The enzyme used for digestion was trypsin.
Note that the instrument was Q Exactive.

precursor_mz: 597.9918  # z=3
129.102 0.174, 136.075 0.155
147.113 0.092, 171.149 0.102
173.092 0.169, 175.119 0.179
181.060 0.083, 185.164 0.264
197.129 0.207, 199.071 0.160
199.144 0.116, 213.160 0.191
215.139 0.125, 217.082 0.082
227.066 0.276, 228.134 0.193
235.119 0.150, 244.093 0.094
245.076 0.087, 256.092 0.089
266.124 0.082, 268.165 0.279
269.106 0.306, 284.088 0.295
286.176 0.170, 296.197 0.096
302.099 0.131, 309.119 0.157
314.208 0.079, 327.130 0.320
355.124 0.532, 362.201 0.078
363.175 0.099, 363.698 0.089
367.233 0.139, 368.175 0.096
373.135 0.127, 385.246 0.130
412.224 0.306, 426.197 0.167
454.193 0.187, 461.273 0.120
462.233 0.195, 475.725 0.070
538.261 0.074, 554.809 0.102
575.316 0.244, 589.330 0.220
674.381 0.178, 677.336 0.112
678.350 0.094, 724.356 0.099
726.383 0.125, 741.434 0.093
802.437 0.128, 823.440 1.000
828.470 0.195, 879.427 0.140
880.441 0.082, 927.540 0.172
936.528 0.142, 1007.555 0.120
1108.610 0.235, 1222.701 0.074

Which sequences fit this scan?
{"EDGAVVITALPHQVSGAK": "very high"}

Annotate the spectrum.
147.113 = y_1; 362.201 = y_4; 461.273 = y_5; 589.330 = y_6; 726.383 = y_7; 363.698 = y_7^2; 823.440 = y_8; 412.224 = y_8^2; 936.528 = y_9; 1007.555 = y_10; 1108.610 = y_11; 554.809 = y_11^2; 245.076 = b_2; 302.099 = b_3; 373.135 = b_4; 129.102 = y_1-H2O; 173.092 = y_4-NH3^2; 227.066 = b_2-H2O; 284.088 = b_3-H2O; 355.124 = b_4-H2O; 454.193 = b_5-H2O; 217.082 = a_2; 171.149 = int VV-CO; 185.164 = int VI-CO; 197.129 = int IT-H2O; 199.144 = int VV; 213.160 = int VI; 215.139 = int IT; 228.134 = int QV; 235.119 = int PH; 244.093 = int DGA; 266.124 = int HQ; 268.165 = int ITA-H2O; 286.176 = int ITA; 296.197 = int VIT-H2O; 314.208 = int VIT; 363.175 = int PHQ; 385.246 = int VITA

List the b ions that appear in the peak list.
b2, b3 and b4.

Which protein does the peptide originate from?
DNA topoisomerase 4 subunit A (parC, A0A2T9QBA7), residues 248 to 265; it is shared, with other genes numbering 1.

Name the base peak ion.
m/z 823.440 is y_8: the last 8 residues (PHQVSGAK), charge 1+.

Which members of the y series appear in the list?
y1, y4, y5, y6, y7, y8, y9, y10 and y11.